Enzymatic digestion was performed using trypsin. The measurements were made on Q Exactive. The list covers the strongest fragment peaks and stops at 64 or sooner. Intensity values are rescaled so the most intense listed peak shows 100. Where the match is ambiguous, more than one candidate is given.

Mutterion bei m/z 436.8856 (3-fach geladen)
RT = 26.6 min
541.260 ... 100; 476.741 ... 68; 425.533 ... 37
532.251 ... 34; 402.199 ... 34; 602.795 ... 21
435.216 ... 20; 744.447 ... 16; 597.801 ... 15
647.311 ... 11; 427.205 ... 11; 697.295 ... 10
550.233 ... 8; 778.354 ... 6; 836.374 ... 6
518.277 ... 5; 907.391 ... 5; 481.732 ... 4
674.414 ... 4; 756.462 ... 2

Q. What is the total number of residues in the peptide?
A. Length: 10 residues.

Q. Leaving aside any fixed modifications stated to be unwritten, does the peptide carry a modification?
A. No modification to report.

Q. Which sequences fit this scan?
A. {"NIEVRFDMER": "99%"}

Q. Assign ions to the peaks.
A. 550.233: y4+, 697.295: y5+, 427.205: y6++, 476.741: y7++, 541.260: y8++, 597.801: y9++, 836.374: y6-NH3+, 532.251: y8-H2O++, 518.277: int(VRFD)